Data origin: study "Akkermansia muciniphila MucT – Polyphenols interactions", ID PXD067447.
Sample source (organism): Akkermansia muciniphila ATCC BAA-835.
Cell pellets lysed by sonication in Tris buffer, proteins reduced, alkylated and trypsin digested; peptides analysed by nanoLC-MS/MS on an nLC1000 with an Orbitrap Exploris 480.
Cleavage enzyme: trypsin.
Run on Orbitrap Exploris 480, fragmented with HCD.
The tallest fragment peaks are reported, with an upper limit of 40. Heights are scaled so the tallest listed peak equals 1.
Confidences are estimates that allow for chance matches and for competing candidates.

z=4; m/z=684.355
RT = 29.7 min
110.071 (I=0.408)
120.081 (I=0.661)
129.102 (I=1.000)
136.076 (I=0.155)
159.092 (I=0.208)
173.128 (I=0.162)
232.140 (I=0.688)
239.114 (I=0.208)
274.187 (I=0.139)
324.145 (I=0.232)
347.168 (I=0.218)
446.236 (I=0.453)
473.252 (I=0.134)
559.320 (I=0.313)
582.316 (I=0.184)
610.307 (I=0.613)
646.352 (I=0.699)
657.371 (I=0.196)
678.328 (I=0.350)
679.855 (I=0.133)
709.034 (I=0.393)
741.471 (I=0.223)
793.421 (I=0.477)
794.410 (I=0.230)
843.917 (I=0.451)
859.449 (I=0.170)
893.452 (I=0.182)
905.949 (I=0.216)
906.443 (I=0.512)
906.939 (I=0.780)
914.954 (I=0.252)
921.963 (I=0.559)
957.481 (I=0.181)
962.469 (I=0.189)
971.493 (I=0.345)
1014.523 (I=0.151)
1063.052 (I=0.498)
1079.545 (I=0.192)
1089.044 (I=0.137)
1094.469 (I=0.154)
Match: GTKWHPGKGVGMGRDYTIFSLVDGR (firm, 99%)
Chemical formula: C122H188N36O34S; Monoisotopic mass: 2733.3809 Da; Explained intensity: 76%; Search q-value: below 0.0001; Residues the ladder does not order: G1-T2, K3-W4, G7-K8, G11-T17, G24-R25
Annotated peaks: 906.939 [b17-NH3^2+ iso1]; 646.352 [y6]; 232.140 [y2]; 120.081 [imm(F)]; 610.307 [b5]; 921.963 [y17^2+]; 906.443 [b17-NH3^2+]; 1063.052 [y20^2+]; 793.421 [y7]; 446.236 [y4]; 843.917 [y15^2+]; 110.071 [imm(H)]; 709.034 [y20^3+]; 971.493 [b18^2+]; 559.320 [y5]; 914.954 [b17^2+]; 324.145 [internal-WH]; 347.168 [y3]; 905.949 [b17-H2O^2+]; 159.092 [imm(W)]; 1079.545 [b20-H2O^2+]; 582.316 [a5]; 893.452 [y16^2+]; 859.449 [y23^3+]; 136.076 [imm(Y)]; 1014.523 [y19^2+]; 473.252 [b4]; 679.855 [p-H2O^4+]